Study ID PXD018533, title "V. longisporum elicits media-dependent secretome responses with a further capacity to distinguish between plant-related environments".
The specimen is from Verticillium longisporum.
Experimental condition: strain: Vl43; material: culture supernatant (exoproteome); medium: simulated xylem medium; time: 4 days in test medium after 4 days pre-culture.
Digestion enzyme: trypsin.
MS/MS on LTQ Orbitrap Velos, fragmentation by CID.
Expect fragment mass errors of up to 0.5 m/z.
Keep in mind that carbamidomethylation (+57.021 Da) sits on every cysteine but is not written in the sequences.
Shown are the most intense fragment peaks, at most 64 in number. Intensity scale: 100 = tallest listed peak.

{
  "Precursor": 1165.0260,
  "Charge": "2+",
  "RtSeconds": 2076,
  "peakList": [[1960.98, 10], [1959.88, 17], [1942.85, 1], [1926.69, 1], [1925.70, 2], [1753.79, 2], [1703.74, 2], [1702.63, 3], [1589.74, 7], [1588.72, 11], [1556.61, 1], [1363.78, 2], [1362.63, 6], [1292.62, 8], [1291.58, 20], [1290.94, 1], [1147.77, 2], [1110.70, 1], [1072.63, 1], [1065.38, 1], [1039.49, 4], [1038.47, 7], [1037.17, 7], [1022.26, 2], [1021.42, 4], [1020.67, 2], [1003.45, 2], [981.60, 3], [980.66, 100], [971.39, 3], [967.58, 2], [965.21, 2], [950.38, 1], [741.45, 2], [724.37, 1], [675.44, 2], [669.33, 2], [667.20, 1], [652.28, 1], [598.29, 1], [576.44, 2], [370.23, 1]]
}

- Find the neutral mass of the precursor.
  Take the m/z, subtract 1.00728, multiply what remains by 2, and you get 2328.037 Da.

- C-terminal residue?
  Residue: lysine (K).

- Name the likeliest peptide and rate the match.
  GQAIPCNPEAPETCEVGDLSGK 0.99

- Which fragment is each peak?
  370.23 [b4]; 675.44 [y7]; 741.45 [b7]; 950.38 [b9-NH3]; 971.39 [y18-H2O++]; 980.66 [y18++]; 1021.42 [b10-NH3]; 1022.26 [b10-NH3 iso1]; 1037.17 [y19++]; 1038.47 [b10]; 1039.49 [b10 iso1]; 1291.58 [y12]; 1292.62 [y12 iso1]; 1362.63 [y13]; 1363.78 [y13 iso1]; 1588.72 [y15]; 1589.74 [y15 iso1]; 1702.63 [y16]; 1703.74 [y16 iso1]; 1753.79 [b16]; 1959.88 [y18]; 1960.98 [y18 iso1]

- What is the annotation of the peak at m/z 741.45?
  That's b7 at m/z 741.45, in other words the first 7 residues (GQAIPCN), charge 1+.

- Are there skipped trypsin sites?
  No, none.

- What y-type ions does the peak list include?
  y7, y12, y13, y15, y16, y18 and y19.

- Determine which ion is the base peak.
  m/z 980.66 is y18++: the last 18 residues (PCNPEAPETCEVGDLSGK), charge 2+.